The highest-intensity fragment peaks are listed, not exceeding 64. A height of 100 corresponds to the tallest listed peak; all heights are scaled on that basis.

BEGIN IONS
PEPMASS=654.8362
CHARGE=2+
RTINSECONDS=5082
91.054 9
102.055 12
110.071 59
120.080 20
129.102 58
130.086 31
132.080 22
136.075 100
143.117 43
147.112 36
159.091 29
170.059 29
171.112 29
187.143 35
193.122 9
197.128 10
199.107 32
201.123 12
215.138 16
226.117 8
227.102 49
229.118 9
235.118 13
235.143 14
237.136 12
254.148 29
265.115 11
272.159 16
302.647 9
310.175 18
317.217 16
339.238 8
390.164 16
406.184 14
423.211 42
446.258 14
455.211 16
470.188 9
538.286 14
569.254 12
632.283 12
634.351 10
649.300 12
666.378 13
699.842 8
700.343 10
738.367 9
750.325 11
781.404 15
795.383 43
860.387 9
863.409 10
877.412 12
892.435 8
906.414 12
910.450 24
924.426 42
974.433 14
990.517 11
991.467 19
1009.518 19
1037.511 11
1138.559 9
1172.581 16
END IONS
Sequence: GLTLEGYEEGIK
Probability correct: 99%
Modifications: none | Calculated mass: 1307.6609 Da | Precursor mass error: -2.3 ppm | Explained intensity: 40% | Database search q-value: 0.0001 | Measured neutral mass: 1307.658 Da | Residues the ladder does not order: G1-L2, Y7-E8, G10-I11
Peak annotations: imm(E) 102.055, y1-H2O+ 129.102, y1-NH3+ 130.086, imm(Y) 136.075, a2+ 143.117, y1+ 147.112, b2+ 171.112, b3-H2O+ 254.148, b3+ 272.159, y3+ 317.217, y4+ 446.258, y6+ 738.367, y7+ 795.383, b8+ 863.409, y8-H2O+ 906.414, y8+ 924.426, y9+ 1037.511, y10+ 1138.559

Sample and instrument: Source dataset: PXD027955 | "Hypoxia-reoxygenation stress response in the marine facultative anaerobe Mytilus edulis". Organism: Mytilus edulis. The protease here was trypsin. Data acquired on Q Exactive.